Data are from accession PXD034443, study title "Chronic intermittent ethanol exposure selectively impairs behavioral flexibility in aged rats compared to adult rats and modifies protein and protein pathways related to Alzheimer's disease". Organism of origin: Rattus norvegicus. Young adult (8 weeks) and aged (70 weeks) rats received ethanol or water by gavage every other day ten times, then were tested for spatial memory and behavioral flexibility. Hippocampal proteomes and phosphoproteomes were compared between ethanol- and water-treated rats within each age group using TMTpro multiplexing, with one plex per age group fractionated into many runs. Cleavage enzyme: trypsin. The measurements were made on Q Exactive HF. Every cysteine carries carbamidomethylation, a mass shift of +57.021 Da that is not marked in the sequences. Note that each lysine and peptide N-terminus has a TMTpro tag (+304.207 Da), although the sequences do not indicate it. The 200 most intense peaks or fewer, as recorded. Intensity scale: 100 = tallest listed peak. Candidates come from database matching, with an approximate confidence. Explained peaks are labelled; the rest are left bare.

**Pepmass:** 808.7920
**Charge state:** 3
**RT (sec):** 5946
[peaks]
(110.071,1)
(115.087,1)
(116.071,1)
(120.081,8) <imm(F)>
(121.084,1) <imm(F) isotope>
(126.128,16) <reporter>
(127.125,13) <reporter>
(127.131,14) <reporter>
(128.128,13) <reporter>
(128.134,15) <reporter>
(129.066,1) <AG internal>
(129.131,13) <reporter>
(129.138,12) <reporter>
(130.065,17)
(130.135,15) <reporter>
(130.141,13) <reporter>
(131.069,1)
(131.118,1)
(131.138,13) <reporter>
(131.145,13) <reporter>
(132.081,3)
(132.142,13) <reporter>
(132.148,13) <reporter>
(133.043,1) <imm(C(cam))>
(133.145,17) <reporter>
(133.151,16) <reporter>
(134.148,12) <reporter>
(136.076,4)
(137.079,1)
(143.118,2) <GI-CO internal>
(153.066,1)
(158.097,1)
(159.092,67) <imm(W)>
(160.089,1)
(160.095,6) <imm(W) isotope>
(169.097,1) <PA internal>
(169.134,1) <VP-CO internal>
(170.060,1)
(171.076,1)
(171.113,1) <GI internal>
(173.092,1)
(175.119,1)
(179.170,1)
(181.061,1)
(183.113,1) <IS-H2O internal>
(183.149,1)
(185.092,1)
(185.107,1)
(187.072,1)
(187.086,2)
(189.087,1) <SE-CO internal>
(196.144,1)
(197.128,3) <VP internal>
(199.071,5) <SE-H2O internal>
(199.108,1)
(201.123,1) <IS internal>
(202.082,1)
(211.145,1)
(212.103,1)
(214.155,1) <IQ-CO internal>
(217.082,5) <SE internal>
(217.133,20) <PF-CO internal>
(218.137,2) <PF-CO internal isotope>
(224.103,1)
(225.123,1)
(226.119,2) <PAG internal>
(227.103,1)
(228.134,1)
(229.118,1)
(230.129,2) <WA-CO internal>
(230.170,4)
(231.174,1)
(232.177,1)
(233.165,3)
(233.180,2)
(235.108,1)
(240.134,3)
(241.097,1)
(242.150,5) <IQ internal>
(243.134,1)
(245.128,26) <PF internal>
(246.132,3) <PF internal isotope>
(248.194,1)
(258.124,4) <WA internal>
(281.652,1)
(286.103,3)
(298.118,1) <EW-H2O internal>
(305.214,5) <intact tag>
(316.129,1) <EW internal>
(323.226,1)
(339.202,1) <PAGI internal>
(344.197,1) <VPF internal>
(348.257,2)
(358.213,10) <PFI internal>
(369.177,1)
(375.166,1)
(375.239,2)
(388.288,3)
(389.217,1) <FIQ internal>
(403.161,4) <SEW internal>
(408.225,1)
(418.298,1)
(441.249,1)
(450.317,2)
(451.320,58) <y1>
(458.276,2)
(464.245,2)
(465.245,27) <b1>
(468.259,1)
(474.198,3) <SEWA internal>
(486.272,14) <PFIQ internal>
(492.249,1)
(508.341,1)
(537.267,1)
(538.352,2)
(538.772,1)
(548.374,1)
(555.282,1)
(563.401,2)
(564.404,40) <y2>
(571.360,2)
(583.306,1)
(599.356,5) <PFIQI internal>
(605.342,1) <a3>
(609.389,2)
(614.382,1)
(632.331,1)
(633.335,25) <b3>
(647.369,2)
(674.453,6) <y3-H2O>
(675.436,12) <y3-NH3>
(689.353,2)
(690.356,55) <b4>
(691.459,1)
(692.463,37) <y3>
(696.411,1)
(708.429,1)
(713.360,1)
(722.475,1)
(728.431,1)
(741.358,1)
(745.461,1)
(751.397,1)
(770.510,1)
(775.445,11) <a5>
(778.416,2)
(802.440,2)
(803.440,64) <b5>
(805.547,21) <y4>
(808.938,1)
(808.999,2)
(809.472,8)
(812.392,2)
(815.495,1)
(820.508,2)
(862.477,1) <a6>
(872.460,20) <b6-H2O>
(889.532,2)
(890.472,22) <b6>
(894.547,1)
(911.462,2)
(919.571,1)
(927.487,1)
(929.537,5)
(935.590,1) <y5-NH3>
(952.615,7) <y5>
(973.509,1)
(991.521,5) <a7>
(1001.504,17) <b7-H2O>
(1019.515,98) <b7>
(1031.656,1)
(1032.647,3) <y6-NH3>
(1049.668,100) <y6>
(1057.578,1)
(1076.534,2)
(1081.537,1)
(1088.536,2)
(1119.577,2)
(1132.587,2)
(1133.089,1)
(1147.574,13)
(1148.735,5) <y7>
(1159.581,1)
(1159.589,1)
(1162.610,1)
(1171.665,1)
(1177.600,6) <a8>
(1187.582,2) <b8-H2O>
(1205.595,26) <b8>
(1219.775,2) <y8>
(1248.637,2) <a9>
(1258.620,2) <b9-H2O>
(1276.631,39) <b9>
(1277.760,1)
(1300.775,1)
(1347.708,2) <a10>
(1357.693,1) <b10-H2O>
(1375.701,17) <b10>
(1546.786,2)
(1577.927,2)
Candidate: CPAGISEWAVPFIQIK
Est. probability: 0.99
Modifications: only the fixed ones | Formula: C101[13C]14H180N22[15N]4O28S | Intensity explained: 87% | Bonds covered: 14 of 15 | Precursor neutral mass: 2423.354 Da